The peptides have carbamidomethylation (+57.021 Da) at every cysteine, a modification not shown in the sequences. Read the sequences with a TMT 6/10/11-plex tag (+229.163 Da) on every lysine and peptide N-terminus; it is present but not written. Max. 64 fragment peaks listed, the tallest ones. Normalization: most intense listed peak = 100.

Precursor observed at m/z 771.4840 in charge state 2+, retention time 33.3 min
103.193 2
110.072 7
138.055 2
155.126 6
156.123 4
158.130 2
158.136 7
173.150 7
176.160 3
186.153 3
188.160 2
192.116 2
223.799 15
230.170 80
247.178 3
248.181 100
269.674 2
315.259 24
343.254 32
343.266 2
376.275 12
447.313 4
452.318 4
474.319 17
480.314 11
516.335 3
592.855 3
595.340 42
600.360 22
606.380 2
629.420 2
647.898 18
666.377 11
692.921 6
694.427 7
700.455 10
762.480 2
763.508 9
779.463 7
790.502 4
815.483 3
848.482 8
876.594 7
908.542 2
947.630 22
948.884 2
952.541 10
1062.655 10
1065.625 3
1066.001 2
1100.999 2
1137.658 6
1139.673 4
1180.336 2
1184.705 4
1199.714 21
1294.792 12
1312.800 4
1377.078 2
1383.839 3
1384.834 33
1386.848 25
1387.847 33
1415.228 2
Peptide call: IHDN[+0.9840]KVK [leaning, 75%] / other [doubtful, 25%]
Neutral mass: 1540.953 Da
Peak assignments:
y1	376.275
y4	947.630
y4^2+	474.319
y5	1062.655
y6	1199.714
y6^2+	600.360
b1	343.254
b2	480.314
b3	595.340
a1	315.259
a2	452.318
prec-18^2+	762.480
H immonium	110.072
whole tag	230.170

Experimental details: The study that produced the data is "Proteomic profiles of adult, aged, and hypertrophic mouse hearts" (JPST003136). Species sampled: Mus musculus. Sample conditions: strain: C57BL/6J; material: heart left ventricle. Digestion: trypsin. For these measurements the instrument was Q Exactive and fragmentation was done by HCD.